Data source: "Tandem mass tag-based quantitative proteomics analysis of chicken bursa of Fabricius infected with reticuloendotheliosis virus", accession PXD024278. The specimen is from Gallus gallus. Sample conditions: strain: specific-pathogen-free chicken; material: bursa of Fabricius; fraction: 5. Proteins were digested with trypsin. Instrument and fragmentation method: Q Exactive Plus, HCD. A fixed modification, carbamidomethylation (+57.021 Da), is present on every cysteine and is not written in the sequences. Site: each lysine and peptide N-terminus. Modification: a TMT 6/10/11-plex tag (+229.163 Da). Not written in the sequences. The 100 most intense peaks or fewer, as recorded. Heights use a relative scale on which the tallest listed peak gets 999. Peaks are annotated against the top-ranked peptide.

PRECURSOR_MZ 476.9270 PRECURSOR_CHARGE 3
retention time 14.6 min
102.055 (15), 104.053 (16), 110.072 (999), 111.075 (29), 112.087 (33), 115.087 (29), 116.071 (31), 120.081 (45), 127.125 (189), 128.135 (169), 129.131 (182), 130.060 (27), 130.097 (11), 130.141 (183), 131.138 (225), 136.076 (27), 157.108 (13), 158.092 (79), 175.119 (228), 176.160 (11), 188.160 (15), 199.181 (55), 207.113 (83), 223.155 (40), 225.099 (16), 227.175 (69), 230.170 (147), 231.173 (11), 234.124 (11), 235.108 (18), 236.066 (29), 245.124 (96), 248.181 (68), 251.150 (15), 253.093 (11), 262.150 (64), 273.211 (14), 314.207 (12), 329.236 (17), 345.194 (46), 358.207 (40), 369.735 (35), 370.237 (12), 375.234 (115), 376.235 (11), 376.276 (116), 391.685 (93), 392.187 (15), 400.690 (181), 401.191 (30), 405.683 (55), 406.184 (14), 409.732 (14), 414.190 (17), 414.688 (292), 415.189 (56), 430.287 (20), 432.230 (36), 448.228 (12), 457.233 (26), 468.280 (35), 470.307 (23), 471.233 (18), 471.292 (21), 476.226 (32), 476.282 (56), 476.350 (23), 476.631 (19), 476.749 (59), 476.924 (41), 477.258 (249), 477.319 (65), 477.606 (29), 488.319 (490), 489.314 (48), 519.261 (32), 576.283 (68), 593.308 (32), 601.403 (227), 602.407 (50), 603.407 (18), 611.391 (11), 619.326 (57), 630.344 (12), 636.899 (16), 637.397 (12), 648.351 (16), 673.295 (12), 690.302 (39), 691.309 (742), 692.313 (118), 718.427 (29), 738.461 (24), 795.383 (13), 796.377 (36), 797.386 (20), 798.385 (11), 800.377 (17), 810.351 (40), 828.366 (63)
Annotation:
mz,ion
175.119,y1 +R
262.150,y2 +S
375.234,y3 +L
488.319,y4 +L
601.403,y5 +I
738.461,y6 +H
369.735,y6++
345.194,b1 +D
432.230,b2 +S
519.261,b3 +S
576.283,b4 +G
691.309,b5 +D
828.366,b6 +H
414.688,b6++
471.233,b7++ +I
157.108,y1-H2O
158.092,y1-NH3
245.124,y2-NH3
358.207,y3-NH3
470.307,y4-H2O
471.292,y4-NH3
673.295,b5-H2O
810.351,b6-H2O
405.683,b6-H2O++
800.377,a6
476.924,prec+++
199.181,internal IL-CO
223.155,internal HI-CO
225.099,internal DH-CO
227.175,internal IL
251.150,internal HI
253.093,internal DH
314.207,internal LLS
477.319,internal HILL
110.072,imm H
112.087,imm R-NH3
230.170,whole tag
127.125,reporter
128.135,reporter
129.131,reporter
130.141,reporter
131.138,reporter
111.075,imm H isotope
231.173,whole tag isotope
370.237,y6++ isotope
376.235,y3 isotope
406.184,b6-H2O++ isotope
415.189,b6++ isotope
602.407,y5 isotope
603.407,y5 2nd isotope
692.313,b5 isotope
Candidates, best first:
1. DSSGDHILLSR	very high, 99%
Explained intensity: 75%
Cleavages seen: 10 of 10
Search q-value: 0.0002